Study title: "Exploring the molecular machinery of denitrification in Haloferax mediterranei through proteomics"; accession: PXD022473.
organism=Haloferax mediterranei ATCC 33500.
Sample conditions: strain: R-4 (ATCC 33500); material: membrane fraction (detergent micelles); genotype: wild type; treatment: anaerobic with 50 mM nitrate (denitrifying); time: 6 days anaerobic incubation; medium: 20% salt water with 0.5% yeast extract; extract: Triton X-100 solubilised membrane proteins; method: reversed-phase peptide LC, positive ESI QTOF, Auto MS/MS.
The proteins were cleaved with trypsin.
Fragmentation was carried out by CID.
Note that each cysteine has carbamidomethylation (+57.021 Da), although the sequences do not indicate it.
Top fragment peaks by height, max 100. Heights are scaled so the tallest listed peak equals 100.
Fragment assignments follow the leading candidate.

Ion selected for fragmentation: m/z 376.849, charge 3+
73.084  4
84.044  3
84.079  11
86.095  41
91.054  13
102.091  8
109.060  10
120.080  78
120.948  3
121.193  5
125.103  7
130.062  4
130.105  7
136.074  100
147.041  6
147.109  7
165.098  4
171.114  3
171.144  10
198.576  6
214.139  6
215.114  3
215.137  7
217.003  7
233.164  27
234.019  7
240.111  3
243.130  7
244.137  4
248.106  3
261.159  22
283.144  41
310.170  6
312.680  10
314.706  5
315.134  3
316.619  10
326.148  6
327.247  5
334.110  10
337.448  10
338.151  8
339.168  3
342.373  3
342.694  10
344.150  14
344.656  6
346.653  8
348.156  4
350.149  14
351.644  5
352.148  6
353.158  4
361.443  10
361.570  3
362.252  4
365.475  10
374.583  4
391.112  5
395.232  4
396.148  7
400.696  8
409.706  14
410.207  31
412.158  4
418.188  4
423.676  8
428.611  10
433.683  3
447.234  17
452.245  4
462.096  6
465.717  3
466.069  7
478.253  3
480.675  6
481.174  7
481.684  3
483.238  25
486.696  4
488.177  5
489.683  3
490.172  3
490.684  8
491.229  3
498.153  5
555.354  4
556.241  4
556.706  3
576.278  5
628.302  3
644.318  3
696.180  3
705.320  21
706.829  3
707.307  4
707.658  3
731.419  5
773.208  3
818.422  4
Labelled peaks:
mz,ion
447.234,y_3+ +HYK
576.278,y_4+ +E
705.320,y_5+ +E
353.158,y_5++
409.706,y_6++ +I
483.238,y_7++ +F
400.696,y_6-H2O++
283.144,a_2+
396.148,EEH internal
84.044,E-H2O immonium
86.095,L/I immonium
120.080,F immonium
136.074,Y immonium
Shortlist:
1. YFIEEHYK [0.95]
Elemental formula: C55H73N11O15
Explained intensity: 40%
Bonds covered: 5 of 7
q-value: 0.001
Source protein: Leucine--tRNA ligase (leuS, I3R1P3)
Location: 126-133
Species: Haloferax mediterranei